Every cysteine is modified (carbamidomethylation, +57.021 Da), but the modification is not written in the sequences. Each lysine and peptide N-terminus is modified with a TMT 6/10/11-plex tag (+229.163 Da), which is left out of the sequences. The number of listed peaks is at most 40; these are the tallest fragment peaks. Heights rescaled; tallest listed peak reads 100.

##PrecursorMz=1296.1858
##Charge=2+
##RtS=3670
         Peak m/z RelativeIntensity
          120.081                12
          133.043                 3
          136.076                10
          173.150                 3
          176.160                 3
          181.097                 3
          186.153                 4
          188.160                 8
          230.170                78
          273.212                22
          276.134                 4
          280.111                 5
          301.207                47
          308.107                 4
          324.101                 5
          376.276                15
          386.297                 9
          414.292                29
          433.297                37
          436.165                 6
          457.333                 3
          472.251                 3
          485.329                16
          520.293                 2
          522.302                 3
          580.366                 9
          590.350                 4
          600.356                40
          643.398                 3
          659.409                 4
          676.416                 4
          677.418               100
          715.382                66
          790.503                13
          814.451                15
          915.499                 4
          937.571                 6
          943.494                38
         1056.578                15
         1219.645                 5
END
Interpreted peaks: y1 = 376.276; y2 = 433.297; y3 = 580.366; y4 = 677.418; y5 = 790.503; y6 = 937.571; b1 = 301.207; b2 = 414.292; b3 = 485.329; b4 = 600.356; b5 = 715.382; b6 = 814.451; b7 = 943.494; b8 = 1056.578; b9 = 1219.645; y4-H2O = 659.409; a1 = 273.212; a2 = 386.297; a3 = 457.333; a7 = 915.499; int FQ = 276.134; int CF-CO = 280.111; int CF = 308.107; int YC = 324.101; int CFQ = 436.165; F immonium = 120.081; C(cam) immonium = 133.043; Y immonium = 136.076; cleaved tag = 230.170
Top candidate: ALADDVELYCFQFLPFGK - 0.99
PTMs: only the fixed ones
Theoretical neutral mass: 2590.3547 Da
Bond coverage: 15 of 17
Protein: Carnitine O-palmitoyltransferase 1, muscle isoform (Cpt1b, Q924X2)
Species: Mus musculus
Residues whose order the peaks leave open: C10-Q12

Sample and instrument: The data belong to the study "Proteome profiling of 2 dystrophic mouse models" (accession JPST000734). Species sampled: Mus musculus. Proteome profiling of tibialis anterior muscle from wild-type C57BL/6 mice and two dystrophin-deficient Duchenne muscular dystrophy models (mdx and mdx52) at three ages, with three mice per group. Each age was analysed as one TMT10 set containing all three genotypes, then fractionated by peptide isoelectric focusing. The sample: strain: C57BL/6 background; material: tibialis anterior muscle; health: mixed: healthy and Duchenne muscular dystrophy models; time: 16 weeks of age; multiplexed genotypes: wild type, mdx, mdx52 (3 mice each); fraction: IEF fraction 19. The digesting enzyme was trypsin. Mass spectrometer Q Exactive, fragmentation HCD.